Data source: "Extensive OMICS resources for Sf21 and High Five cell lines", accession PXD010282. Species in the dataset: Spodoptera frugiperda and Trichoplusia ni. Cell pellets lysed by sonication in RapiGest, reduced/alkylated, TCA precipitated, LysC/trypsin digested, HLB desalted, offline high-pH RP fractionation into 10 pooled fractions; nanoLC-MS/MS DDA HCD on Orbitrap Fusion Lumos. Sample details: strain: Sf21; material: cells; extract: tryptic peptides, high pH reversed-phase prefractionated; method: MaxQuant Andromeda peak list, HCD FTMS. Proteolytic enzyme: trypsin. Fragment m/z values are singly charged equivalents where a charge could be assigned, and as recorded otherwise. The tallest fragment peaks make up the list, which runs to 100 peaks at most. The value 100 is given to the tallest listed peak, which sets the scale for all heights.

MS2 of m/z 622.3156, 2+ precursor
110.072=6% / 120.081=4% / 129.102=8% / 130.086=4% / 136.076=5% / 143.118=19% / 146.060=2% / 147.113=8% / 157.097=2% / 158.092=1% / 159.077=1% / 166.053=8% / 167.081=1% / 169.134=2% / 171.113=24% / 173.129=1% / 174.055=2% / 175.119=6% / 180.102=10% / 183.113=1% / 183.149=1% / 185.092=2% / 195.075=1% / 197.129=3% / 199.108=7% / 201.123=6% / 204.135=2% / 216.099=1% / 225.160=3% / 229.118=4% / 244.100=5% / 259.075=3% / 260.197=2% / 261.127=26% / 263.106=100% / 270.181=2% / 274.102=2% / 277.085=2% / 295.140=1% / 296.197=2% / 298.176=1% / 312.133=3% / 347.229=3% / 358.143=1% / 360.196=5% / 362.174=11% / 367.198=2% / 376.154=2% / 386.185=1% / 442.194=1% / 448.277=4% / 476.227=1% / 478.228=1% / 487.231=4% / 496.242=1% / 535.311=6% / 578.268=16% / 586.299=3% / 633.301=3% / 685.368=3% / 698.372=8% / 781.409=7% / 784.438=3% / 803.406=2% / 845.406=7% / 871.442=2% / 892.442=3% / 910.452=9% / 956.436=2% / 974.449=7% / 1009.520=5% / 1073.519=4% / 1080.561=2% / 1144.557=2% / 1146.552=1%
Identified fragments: y1 +K = 147.113 | y2 +L = 260.197 | y3 +S = 347.229 | y4 +T = 448.277 | y5 +S = 535.311 | y6 +Y = 698.372 | y7 +M[+15.9949] = 845.406 | y8 +E = 974.449 | y9 +V = 1073.519 | y10 +A = 1144.557 | b2 +VA = 171.113 | b3 +V = 270.181 | y1-H2O = 129.102 | y1-NH3 = 130.086 | y7-CH4SO = 781.409 | y8-CH4SO = 910.452 | y8-H2O = 956.436 | y9-CH4SO = 1009.520 | y10-CH4SO = 1080.561 | a2 = 143.118 | int. VEM[+15.9949]-H2O = 358.143 | int. VEM[+15.9949] = 376.154 | Y immonium = 136.076
Best match: VAVEM[+15.9949]YSTSLK, probability 99%
PTMs: oxidation on M5
Molecular formula: C54H90N12O19S
Order not shown by the fragments: none